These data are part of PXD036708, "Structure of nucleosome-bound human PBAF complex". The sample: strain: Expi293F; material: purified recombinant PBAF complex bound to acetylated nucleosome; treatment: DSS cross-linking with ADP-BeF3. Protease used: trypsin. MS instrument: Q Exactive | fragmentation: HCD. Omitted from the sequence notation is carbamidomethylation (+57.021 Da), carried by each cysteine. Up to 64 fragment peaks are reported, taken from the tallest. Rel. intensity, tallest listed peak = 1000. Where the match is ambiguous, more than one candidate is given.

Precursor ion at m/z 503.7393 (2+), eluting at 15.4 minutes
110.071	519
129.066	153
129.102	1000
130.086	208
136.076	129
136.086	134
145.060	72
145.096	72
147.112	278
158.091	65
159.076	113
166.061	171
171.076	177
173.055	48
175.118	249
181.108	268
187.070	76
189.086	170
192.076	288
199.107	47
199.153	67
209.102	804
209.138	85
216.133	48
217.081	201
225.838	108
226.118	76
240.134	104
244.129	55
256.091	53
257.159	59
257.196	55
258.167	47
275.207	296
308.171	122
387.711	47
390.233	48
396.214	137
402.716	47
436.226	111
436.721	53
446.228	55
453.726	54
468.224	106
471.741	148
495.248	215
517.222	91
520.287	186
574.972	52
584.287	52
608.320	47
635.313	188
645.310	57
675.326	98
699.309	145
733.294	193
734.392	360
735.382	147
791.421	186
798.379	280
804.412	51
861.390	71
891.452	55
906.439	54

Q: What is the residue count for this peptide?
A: It contains 8 residues.

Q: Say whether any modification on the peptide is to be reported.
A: Yes. The peptide carries the following: oxidation on M5.

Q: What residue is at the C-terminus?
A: That is arginine (R).

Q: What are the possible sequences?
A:
  AHVDM(+15.99)YVR: 99%

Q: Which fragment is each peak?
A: 175.118 is y1, 584.287 is y4, 699.309 is y5, 798.379 is y6, 468.224 is y7^2, 209.102 is b2, 308.171 is b3, 733.294 is b6, 158.091 is y1-NH3, 257.159 is y2-NH3, 520.287 is y4-CH4SO, 635.313 is y5-CH4SO, 436.226 is y7-CH4SO^2, 181.108 is a2, 471.741 is precursor-CH4SO^2, 110.071 is imm H, 136.076 is imm Y